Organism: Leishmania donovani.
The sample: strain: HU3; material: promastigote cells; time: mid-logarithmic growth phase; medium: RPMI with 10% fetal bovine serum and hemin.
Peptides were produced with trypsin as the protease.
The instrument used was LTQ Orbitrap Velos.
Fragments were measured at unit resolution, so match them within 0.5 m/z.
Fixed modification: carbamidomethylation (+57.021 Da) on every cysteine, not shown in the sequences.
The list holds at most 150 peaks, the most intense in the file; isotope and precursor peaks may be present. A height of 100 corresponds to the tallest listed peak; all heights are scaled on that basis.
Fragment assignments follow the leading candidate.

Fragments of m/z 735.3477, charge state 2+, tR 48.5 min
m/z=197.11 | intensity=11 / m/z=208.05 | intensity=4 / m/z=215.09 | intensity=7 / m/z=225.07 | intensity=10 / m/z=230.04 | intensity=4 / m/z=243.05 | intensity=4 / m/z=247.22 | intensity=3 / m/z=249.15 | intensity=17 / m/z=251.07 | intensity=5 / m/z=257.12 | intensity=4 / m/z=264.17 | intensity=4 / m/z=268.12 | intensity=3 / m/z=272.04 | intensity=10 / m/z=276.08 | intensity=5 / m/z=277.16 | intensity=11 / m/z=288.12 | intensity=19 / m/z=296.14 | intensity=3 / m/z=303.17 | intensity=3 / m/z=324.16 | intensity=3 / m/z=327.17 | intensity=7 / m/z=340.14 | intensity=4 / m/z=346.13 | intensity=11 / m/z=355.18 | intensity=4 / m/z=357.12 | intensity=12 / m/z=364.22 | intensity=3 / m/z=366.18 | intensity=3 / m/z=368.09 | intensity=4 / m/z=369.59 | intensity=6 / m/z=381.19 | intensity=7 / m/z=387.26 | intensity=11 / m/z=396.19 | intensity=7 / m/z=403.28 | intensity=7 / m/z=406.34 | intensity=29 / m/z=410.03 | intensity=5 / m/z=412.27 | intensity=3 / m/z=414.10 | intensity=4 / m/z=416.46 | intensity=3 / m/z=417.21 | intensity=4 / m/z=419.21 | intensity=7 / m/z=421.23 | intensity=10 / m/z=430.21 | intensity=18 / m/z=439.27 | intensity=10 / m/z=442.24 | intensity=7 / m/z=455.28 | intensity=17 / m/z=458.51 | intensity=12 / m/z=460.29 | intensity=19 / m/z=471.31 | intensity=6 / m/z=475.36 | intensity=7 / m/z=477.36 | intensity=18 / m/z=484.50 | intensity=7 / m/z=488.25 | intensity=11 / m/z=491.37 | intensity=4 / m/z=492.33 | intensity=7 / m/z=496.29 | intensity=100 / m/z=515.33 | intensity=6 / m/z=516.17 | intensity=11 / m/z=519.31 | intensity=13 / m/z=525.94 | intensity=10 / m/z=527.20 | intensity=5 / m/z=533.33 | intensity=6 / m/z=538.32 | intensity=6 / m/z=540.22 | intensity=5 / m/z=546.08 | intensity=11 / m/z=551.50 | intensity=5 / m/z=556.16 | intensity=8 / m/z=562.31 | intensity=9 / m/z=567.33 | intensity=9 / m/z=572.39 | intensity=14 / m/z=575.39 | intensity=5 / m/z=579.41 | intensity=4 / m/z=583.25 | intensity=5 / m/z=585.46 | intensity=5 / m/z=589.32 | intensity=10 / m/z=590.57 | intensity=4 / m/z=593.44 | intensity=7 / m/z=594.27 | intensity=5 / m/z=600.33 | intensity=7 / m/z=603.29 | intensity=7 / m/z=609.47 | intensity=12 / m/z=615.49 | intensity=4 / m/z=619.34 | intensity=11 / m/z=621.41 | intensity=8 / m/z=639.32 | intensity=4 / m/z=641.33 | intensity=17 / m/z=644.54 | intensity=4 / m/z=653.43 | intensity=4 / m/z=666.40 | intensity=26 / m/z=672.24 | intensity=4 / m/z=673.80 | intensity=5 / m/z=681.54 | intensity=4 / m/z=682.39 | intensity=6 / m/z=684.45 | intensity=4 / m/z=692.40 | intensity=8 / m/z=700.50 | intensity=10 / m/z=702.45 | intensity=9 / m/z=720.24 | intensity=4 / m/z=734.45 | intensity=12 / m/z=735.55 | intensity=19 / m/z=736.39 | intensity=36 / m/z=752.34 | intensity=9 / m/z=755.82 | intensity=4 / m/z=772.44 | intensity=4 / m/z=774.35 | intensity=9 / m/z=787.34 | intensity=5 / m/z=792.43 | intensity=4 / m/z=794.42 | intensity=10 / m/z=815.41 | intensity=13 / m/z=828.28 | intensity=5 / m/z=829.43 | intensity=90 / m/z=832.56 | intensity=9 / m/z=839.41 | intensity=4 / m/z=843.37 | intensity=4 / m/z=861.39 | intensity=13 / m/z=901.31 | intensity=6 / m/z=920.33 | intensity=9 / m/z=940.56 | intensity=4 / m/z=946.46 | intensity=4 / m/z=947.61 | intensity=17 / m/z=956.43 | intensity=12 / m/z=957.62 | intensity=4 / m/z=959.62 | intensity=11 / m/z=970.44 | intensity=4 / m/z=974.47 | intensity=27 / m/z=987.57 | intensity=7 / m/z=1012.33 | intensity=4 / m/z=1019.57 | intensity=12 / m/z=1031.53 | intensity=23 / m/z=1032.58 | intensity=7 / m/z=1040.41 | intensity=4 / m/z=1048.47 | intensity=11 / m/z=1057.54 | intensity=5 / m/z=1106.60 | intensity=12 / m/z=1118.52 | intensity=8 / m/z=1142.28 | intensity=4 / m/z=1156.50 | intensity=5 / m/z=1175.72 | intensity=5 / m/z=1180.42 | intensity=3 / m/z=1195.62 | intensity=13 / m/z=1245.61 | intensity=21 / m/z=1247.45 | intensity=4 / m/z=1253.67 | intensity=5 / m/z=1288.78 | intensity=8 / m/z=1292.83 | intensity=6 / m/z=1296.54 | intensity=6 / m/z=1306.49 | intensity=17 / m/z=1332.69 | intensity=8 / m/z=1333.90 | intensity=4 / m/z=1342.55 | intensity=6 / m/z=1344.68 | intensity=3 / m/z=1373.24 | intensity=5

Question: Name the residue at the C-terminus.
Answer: That is arginine (R).

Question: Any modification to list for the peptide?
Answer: No modifications to list.

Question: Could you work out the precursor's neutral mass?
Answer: The calculation (m/z − 1.00728) × 2 returns 1468.681 Da.

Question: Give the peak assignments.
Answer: 496.29 [y(4)], 609.47 [y(5) +L], 666.40 [y(6) +G], 829.43 [y(7) +Y], 1031.53 [y(9) +SD], 1245.61 [y(11) +VD], 1332.69 [y(12) +S], 225.07 [b(2) +HS], 324.16 [b(3) +V], 439.27 [b(4) +D], 641.33 [b(6) +SD], 861.39 [b(8) +YG], 974.47 [b(9) +L], 381.19 [y(3)-18], 421.23 [b(4)-18], 843.37 [b(8)-18], 956.43 [b(9)-18], 197.11 [a(2)], 296.14 [a(3)], 957.62 [b(9)-18 iso1], 1032.58 [y(9) iso1]

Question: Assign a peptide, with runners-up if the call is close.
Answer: HSVDSDYGLPSHR
P(correct): 0.99

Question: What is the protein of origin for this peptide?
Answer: Antigen LACK (CGC20_12715, Q76LS6), residues 48 to 60 (shared; other genes: 3).

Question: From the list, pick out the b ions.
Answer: b2, b3, b4, b6, b8 and b9.

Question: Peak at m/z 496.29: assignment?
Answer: It is y(4) at m/z 496.29: the last 4 residues (PSHR), charge 1+.